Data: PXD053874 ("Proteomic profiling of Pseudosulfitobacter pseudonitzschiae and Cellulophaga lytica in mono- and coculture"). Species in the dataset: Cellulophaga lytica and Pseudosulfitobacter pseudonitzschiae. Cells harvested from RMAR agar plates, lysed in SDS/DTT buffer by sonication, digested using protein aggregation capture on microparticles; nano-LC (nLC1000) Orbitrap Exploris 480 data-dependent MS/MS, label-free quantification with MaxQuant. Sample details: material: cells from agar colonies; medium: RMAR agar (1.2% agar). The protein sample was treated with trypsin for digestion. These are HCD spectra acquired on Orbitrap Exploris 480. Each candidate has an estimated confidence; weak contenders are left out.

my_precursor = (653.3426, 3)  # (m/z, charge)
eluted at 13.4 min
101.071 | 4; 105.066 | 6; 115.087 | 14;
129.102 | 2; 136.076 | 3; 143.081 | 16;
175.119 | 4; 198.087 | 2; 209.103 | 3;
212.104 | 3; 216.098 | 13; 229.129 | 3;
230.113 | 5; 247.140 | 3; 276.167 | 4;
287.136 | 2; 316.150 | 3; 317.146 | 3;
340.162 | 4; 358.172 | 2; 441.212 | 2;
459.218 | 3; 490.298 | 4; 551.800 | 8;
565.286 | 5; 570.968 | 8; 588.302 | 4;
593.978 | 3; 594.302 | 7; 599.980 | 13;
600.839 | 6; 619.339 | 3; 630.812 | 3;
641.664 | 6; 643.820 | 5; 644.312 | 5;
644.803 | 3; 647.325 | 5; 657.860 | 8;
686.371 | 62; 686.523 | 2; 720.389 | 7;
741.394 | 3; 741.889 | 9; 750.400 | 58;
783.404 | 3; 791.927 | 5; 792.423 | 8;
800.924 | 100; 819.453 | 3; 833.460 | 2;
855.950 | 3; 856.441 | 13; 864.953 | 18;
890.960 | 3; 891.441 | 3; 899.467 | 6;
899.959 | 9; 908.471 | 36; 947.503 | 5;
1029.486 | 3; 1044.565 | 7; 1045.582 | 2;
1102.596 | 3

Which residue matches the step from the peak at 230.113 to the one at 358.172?
Gap of 128.059 observed, consistent with residue mass 128.059 for glutamine (Q).

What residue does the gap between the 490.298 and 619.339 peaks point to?
The residue matching the gap of 129.041 is glutamate (E), residue mass 129.043.

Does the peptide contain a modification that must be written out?
Nope.

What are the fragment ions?
ion	m/z
y1	175.119
y2	276.167
y4	490.298
y5	619.339
y6	720.389
y7	819.453
y9	1044.565
y10++	600.839
y11++	657.860
y12++	686.371
y13++	750.400
y14++	800.924
y15++	864.953
y16++	908.471
b2	143.081
b3	230.113
b4	358.172
b5	459.218
y13-H2O++	741.394
y13-NH3++	741.889
y14-H2O++	791.927
y15-H2O++	855.950
y15-NH3++	856.441
y16-H2O++	899.467
y16-NH3++	899.959
b3-H2O	212.104
b4-H2O	340.162
b5-H2O	441.212
a2	115.087
internal SQ-H2O	198.087
internal SQ	216.098
internal ASQ	287.136
internal SQT	317.146
Q immonium	101.071
y14-H2O++ 13C	792.423

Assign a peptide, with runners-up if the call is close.
AASQTQGNRPQVTETITR
Probability: 0.99
Close rivals: -

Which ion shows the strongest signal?
It is y14++ at m/z 800.924: the last 14 residues (TQGNRPQVTETITR), charge 2+.

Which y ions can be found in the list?
y1, y2, y4, y5, y6, y7, y9, y10, y11, y12, y13, y14, y15 and y16.

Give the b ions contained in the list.
b2, b3, b4 and b5.

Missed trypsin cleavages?
None present.